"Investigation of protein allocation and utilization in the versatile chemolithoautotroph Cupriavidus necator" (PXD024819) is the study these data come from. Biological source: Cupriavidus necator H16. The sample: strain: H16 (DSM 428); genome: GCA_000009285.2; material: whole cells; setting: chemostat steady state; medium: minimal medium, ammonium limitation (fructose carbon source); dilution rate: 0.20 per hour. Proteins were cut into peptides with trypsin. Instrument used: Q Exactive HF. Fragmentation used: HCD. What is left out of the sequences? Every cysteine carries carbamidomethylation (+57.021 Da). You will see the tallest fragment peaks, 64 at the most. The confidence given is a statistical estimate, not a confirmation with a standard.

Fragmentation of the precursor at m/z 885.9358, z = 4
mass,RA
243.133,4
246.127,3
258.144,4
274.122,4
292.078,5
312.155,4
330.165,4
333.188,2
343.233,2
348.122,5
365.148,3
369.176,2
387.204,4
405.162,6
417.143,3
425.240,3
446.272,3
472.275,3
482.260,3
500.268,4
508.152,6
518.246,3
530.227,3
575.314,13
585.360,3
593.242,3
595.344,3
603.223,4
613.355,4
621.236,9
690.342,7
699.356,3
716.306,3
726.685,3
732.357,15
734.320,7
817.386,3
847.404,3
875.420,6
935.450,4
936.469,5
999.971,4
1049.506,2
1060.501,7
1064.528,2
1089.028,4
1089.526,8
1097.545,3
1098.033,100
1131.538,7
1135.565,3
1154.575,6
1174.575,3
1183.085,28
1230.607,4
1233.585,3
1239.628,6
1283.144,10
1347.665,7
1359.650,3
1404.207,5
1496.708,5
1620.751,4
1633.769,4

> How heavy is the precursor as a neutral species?
3539.714 Da, from (m/z − 1.00728) × 4.

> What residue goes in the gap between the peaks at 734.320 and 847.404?
The match is leucine or isoleucine (L/I): gap 113.084, residue mass 113.084.

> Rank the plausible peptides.
SEMCLILESLGIPVEVHHHEVAGQGQN[Deamidated]EIGTR, 99%

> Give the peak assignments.
333.188 -> y3; 446.272 -> y4; 575.314 -> y5; 690.342 -> y6; 875.420 -> y8; 1060.501 -> y10; 1131.538 -> y11; 1230.607 -> y12; 1359.650 -> y13; 1496.708 -> y14; 1633.769 -> y15; 817.386 -> y15++; 935.450 -> y17++; 999.971 -> y18++; 1049.506 -> y19++; 1098.033 -> y20++; 732.357 -> y20+++; 1154.575 -> y21++; 1183.085 -> y22++; 1239.628 -> y23++; 1283.144 -> y24++; 1347.665 -> y25++; 1404.207 -> y26++; 936.469 -> y26+++; 348.122 -> b3; 508.152 -> b4; 621.236 -> b5; 734.320 -> b6; 847.404 -> b7; 1233.585 -> b11; 1089.028 -> y20-H2O++; 1089.526 -> y20-NH3++; 1174.575 -> y22-NH3++; 603.223 -> b5-H2O; 716.306 -> b6-H2O; 593.242 -> a5; 243.133 -> int. LE; 246.127 -> int. CL-CO; 258.144 -> int. SLG; 274.122 -> int. CL; 292.078 -> int. MC; 312.155 -> int. LES-H2O; 330.165 -> int. LES; 387.204 -> int. CLI; 405.162 -> int. MCL; 425.240 -> int. PVEV; 518.246 -> int. MCLI; 699.356 -> int. PVEVHH